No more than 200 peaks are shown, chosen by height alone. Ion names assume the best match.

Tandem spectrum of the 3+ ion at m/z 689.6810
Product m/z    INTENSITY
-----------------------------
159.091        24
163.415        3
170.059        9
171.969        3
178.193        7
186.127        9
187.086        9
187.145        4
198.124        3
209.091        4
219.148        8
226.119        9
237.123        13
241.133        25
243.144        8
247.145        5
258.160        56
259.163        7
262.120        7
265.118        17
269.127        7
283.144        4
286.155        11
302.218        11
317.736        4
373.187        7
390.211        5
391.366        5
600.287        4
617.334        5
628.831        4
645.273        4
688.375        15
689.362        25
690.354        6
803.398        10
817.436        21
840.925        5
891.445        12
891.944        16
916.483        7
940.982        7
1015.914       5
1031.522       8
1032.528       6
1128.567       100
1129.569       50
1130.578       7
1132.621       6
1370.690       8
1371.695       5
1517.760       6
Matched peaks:
302.218 → y2
617.334 → y4
803.398 → y6
916.483 → y7
1031.522 → y8
1128.567 → y9
628.831 → y10++
1370.690 → y11
1517.760 → y12
840.925 → y13++
891.445 → y14++
940.982 → y15++
286.155 → b2
258.160 → a2
237.123 → internal TY-CO
243.144 → internal NK
262.120 → internal FN
265.118 → internal TY
390.211 → internal FNK
159.091 → imm(W)
259.163 → a2 iso1
891.944 → y14++ iso1
1032.528 → y8 iso1
1129.569 → y9 iso1
1130.578 → y9 iso2
1371.695 → y11 iso1
Peptide call: WVTYFNKPDIDAWELR(me)
How sure: 75%
Also possible: WVTYFNKPDIDAWE(me)LR, 10%
Positional isomers that this scan does not fully resolve.
Protein: Cytochrome c oxidase subunit 5A, mitochondrial (COX5A, P20674) | Location: 56-71 | Protein's organism: Homo sapiens | Neutral mass: 2066.021 Da

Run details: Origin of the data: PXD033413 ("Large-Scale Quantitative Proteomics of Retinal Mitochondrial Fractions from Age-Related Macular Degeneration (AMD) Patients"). The biological source of the sample is Homo sapiens. Sample details: material: retinal pigment epithelium, organelle-enriched fraction; clinical group: early AMD (Minnesota Grading System stage 2). The protein sample was treated with trypsin for digestion. What were the spectra measured on? Orbitrap Fusion Lumos.